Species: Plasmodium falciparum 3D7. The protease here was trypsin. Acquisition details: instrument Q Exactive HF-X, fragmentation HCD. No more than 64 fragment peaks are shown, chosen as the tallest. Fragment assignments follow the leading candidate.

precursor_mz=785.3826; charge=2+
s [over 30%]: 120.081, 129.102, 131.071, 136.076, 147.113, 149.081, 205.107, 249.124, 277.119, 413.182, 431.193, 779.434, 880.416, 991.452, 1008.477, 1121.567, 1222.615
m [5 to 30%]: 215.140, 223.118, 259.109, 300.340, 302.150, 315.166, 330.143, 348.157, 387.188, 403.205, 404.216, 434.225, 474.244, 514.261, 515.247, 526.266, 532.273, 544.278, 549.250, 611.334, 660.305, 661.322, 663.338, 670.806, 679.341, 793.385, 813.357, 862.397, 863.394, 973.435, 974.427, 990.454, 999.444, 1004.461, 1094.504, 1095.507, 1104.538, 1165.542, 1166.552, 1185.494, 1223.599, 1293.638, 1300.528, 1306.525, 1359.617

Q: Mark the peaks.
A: 120.081 [F immonium] | 129.102 [y_1-H2O] | 147.113 [y_1] | 215.140 [internal TL] | 249.124 [a_2] | 259.109 [b_2-H2O] | 277.119 [b_2] | 330.143 [b_3-H2O] | 348.157 [b_3] | 387.188 [y_3-NH3] | 404.216 [y_3] | 431.193 [b_4-H2O] | 514.261 [y_4-H2O] | 515.247 [y_4-NH3] | 532.273 [y_4] | 544.278 [b_5-H2O] | 679.341 [y_5] | 793.385 [y_6] | 862.397 [y_7-H2O] | 863.394 [y_7-NH3] | 880.416 [y_7] | 990.454 [y_8-H2O] | 991.452 [y_8-NH3] | 1008.477 [y_8] | 1104.538 [y_9-NH3] | 1121.567 [y_9] | 1166.552 [b_10] | 1222.615 [y_10] | 1293.638 [y_11]

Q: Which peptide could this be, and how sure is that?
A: EFATLQSNFQQEK (prob. 99%)

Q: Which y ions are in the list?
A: y1, y3, y4, y5, y6, y7, y8, y9, y10 and y11.

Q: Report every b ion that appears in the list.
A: b2, b3 and b10.

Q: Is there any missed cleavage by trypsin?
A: None present.